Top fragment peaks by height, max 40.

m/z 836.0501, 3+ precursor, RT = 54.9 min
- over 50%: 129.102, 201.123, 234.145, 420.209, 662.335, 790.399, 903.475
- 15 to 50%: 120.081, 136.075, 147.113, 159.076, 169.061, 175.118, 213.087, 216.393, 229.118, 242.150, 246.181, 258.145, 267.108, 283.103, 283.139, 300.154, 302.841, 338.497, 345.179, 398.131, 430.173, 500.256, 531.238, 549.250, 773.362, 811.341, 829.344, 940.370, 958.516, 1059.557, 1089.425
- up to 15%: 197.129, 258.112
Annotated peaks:
  147.113 y_1
  234.145 y_2
  420.209 y_4
  549.250 y_5
  662.335 y_6
  790.399 y_7
  903.475 y_8
  1059.557 y_10
  829.344 b_7
  1089.425 b_9
  129.102 y_1-H2O
  345.179 y_3-H2O
  531.238 y_5-H2O
  773.362 y_7-NH3
  169.061 b_2-H2O
  283.103 b_3-H2O
  398.131 b_4-H2O
  811.341 b_7-H2O
  940.370 b_8-H2O
  159.076 a_2
  201.123 int. DL-CO
  229.118 int. DL
  242.150 int. IQ
  258.145 int. TGV
  267.108 int. HE
  300.154 int. LEG
  430.173 int. YHE
  136.075 imm(Y)
Suggested sequence: EGNDLYHEMQETGVIQLEGESK (90%)
Modifications: none | Precursor error: -1.8 ppm | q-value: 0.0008 | Measured neutral mass: 2505.128 Da

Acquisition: Recorded for this sample: material: conidial surface peptides (trypsin shaving); medium: potato dextrose agar. Digested with trypsin. What were the spectra measured on? Q Exactive HF.